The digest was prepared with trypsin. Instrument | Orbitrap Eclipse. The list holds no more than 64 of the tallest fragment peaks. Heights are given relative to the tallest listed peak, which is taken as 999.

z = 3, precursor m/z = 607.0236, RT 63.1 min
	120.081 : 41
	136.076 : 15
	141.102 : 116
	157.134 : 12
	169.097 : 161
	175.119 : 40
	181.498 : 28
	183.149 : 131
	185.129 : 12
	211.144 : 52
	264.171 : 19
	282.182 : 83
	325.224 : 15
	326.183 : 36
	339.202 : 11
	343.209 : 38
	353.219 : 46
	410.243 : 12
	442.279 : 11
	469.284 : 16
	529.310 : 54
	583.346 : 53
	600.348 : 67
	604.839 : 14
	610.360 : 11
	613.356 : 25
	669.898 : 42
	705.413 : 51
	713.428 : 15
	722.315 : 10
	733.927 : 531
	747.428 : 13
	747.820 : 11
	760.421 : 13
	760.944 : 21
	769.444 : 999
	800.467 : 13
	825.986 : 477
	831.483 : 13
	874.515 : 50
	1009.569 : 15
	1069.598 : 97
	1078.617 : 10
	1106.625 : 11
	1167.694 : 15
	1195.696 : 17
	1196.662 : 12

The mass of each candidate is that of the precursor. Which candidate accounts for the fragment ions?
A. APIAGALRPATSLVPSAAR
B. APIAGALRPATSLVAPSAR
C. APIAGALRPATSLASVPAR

C. In terms of matched b and y ions, the counts are 18 for A, 18 for B and 21 for C.

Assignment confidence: 99%
Peak identities: 175.119 (y1) | 343.209 (y3) | 442.279 (y4) | 529.310 (y5) | 600.348 (y6) | 713.428 (y7) | 800.467 (y8) | 1069.598 (y11) | 613.356 (y12^2) | 669.898 (y13^2) | 705.413 (y14^2) | 733.927 (y15^2) | 769.444 (y16^2) | 825.986 (y17^2) | 874.515 (y18^2) | 583.346 (y18^3) | 169.097 (b2) | 282.182 (b3) | 353.219 (b4) | 410.243 (b5) | 1106.625 (b12) | 610.360 (b13^2) | 326.183 (y3-NH3) | 604.839 (y12-NH3^2) | 264.171 (b3-H2O) | 141.102 (a2) | 325.224 (a4) | 157.134 (internal IA-CO) | 183.149 (internal PI-CO) | 185.129 (internal IA) | 211.144 (internal PI) | 339.202 (internal PIAG)